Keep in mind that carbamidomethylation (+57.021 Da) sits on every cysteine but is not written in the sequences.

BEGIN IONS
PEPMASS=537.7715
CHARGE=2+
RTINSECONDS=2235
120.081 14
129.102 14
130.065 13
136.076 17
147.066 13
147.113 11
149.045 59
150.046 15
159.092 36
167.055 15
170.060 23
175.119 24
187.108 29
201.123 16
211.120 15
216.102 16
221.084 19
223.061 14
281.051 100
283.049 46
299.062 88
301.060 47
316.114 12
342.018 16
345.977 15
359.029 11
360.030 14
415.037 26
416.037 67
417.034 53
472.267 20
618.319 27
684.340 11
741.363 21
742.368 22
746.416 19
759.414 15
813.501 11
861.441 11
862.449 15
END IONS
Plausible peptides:
- WEAWNLQK (90%)
Chemical formula: C51H71N13O13; Monoisotopic mass: 1073.5294 Da; Mass error: -0.9 ppm; Intensity explained: 7%; Bonds covered: 2 of 7; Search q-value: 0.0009; Protein: Acyl-CoA-binding domain-containing protein 7 (ACBD7, Q3SZF0); Organism: Bos taurus
Annotation:
  147.113 y1
  759.414 y6
  129.102 y1-H2O
  159.092 immonium W
Likely interfering peptide: ARPFPDGLAEDIDKGEVSAR (4+), giving y1 175.119, b4 472.267, y6 618.319, b7 741.363, y7 746.416, y8 861.441

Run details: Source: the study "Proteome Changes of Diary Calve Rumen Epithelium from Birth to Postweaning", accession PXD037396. Taxon: Bos taurus. Conditions of this sample: strain: Holstein; material: rumen epithelium. Proteolytic enzyme: trypsin. The fragmentation method was HCD, and the measurements were made on Q Exactive HF.